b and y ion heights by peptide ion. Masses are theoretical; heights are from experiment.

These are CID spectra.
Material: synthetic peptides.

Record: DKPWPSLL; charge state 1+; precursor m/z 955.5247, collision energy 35
429.271 | 51 y4
527.261 | 17 b4
615.350 | 8 y5
624.314 | 2 b5
711.346 | 6 b6
712.403 | 100 y6
824.430 | 34 b7
840.498 | 32 y7

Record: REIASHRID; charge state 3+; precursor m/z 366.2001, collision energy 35
134.045 | 3 y1
235.640 | 7 b4(2+)
247.129 | 11 y2
270.648 | 100 y4(2+)
279.156 | 10 b5(2+)
286.151 | 34 b2
314.164 | 79 y5(2+)
347.685 | 20 b6(2+)
349.683 | 21 y6(2+)
399.235 | 98 b3
403.230 | 57 y3
406.225 | 20 y7(2+)
425.736 | 90 b7(2+)
470.272 | 92 b4
482.278 | 8 b8(2+)
540.289 | 85 y4
557.304 | 36 b5
627.321 | 56 y5
698.358 | 8 y6

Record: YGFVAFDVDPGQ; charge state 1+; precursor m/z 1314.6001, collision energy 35
467.229 | 3 b4
538.266 | 4 b5
630.273 | 2 y6
685.334 | 9 b6
777.341 | 5 y7
800.361 | 14 b7
848.378 | 4 y8
899.430 | 27 b8
947.447 | 2 y9
1014.457 | 100 b9
1111.510 | 2 b10
1168.531 | 18 b11

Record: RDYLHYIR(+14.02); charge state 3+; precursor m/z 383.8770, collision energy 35
189.135 | 82 y1
233.145 | 2 y3(2+)
272.135 | 14 b2
302.219 | 73 y2
343.174 | 50 b5(2+)
358.216 | 3 y5(2+)
424.706 | 8 b6(2+)
435.199 | 21 b3
439.748 | 15 y6(2+)
465.282 | 100 y3
481.248 | 2 b7(2+)
497.261 | 47 y7(2+)
548.283 | 75 b4
602.341 | 17 y4
685.342 | 6 b5

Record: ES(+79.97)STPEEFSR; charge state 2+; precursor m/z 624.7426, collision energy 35
262.151 | 13 y2
297.048 | 1 b2
334.156 | 2 y5(2+)
382.682 | 26 y6(2+)
384.080 | 1 b3
409.219 | 28 y3
433.206 | 4 y7(2+)
476.722 | 1 y8(2+)
485.128 | 5 b4
538.262 | 16 y4
560.221 | 2 y9(2+)
582.181 | 1 b5
667.305 | 3 y5
711.223 | 1 b6
764.357 | 100 y6
840.266 | 1 b7
865.405 | 3 y7
952.437 | 3 y8

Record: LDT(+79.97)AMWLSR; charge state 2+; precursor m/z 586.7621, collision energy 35
175.119 | 7 y1
229.118 | 11 b2
262.151 | 33 y2
281.161 | 2 y4(2+)
346.681 | 4 y5(2+)
375.235 | 42 y3
382.200 | 3 y6(2+)
410.132 | 14 b3
472.707 | 30 y7(2+)
481.169 | 22 b4
530.220 | 17 y8(2+)
561.314 | 100 y4
612.210 | 10 b5
692.355 | 47 y5
763.392 | 23 y6
798.289 | 7 b6
911.373 | 10 b7
944.406 | 15 y7
998.405 | 6 b8
1059.433 | 5 y8

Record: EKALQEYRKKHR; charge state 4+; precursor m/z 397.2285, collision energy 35
129.576 | 8 b2(2+)
156.593 | 8 y2(2+)
175.119 | 20 y1
220.640 | 4 y3(2+)
284.688 | 2 y4(2+)
296.516 | 88 y6(3+)
312.178 | 13 y2
339.530 | 3 y7(3+)
362.738 | 2 y5(2+)
382.216 | 15 y8(3+)
419.911 | 50 y9(3+)
425.579 | 4 b10(3+)
440.273 | 3 y3
442.266 | 3 b4
443.590 | 51 y10(3+)
444.270 | 100 y6(2+)
471.265 | 4 b11(3+)
486.288 | 2 y11(3+)
508.791 | 43 y7(2+)
509.769 | 36 b8(2+)
568.368 | 3 y4
572.820 | 15 y8(2+)
573.817 | 12 b9(2+)
629.362 | 11 y9(2+)

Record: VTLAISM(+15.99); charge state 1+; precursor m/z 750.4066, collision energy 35
253.085 | 14 y2
314.207 | 4 b3
366.169 | 28 y3
385.245 | 44 b4
437.206 | 17 y4
498.329 | 100 b5
550.291 | 30 y5
585.361 | 26 b6
651.338 | 4 y6

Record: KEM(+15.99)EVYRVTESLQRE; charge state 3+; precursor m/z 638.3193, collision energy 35
258.145 | 3 b2
304.162 | 1 y2
405.180 | 3 b3
432.220 | 6 y3
476.731 | 6 b7(2+)
526.266 | 3 b8(2+)
534.223 | 3 b4
545.304 | 7 y4
559.302 | 9 y9(2+)
576.790 | 6 b9(2+)
632.336 | 19 y5
633.291 | 3 b5
640.833 | 1 y10(2+)
684.827 | 3 b11(2+)
690.367 | 28 y11(2+)
741.369 | 3 b12(2+)
754.889 | 19 y12(2+)
761.379 | 10 y6
796.355 | 72 b6
805.398 | 6 b13(2+)
828.406 | 60 y13(2+)
862.427 | 24 y7
883.449 | 51 b14(2+)
892.928 | 100 y14(2+)
961.495 | 6 y8

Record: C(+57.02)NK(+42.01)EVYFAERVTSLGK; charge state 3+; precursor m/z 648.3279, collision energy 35
204.134 | 3 y2
275.081 | 7 b2
317.218 | 3 y3
337.152 | 2 b5(2+)
380.737 | 8 y7(2+)
404.250 | 4 y4
445.186 | 20 b3
480.777 | 14 y9(2+)
492.218 | 1 b7(2+)
505.298 | 4 y5
527.737 | 2 b8(2+)
554.311 | 22 y10(2+)
574.229 | 12 b4
592.258 | 3 b9(2+)
604.366 | 8 y6
635.843 | 78 y11(2+)
670.309 | 2 b10(2+)
673.297 | 6 b5
685.377 | 70 y12(2+)
719.843 | 3 b11(2+)
749.899 | 81 y13(2+)
760.468 | 4 y7
770.367 | 2 b12(2+)
813.883 | 2 b13(2+)
834.951 | 100 y14(2+)
836.361 | 15 b6
870.425 | 4 b14(2+)
889.510 | 8 y8
891.973 | 18 y15(2+)
898.935 | 8 b15(2+)
960.547 | 2 y9
983.429 | 2 b7
1054.466 | 1 b8
1107.616 | 3 y10
1183.509 | 1 b9

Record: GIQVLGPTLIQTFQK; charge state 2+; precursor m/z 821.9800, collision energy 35
299.171 | 8 b3
398.240 | 14 b4
422.240 | 3 y3
511.324 | 24 b5
523.287 | 14 y4
568.345 | 22 b6
651.346 | 11 y5
672.898 | 2 y12(2+)
736.927 | 8 y13(2+)
764.430 | 13 y6
766.446 | 2 b8
793.469 | 1 y14(2+)
877.514 | 3 y7
879.530 | 8 b9
992.614 | 10 b10
1075.615 | 61 y9
1120.672 | 8 b11
1132.636 | 100 y10
1221.720 | 4 b12
1245.720 | 18 y11
1344.789 | 5 y12
1368.789 | 3 b13
1496.847 | 3 b14

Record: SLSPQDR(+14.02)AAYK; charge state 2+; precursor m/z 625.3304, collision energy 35
201.123 | 4 b2
288.155 | 5 b3
310.176 | 13 y2
381.213 | 4 y3
433.230 | 3 y7(2+)
452.250 | 6 y4
470.746 | 2 b9(2+)
481.756 | 100 y8(2+)
513.267 | 6 b5
525.272 | 76 y9(2+)
552.278 | 10 b10(2+)
581.814 | 6 y10(2+)
737.394 | 5 y6
798.410 | 3 b7
865.453 | 2 y7
869.448 | 4 b8
940.485 | 29 b9
962.505 | 29 y8
1049.537 | 12 y9
1103.548 | 26 b10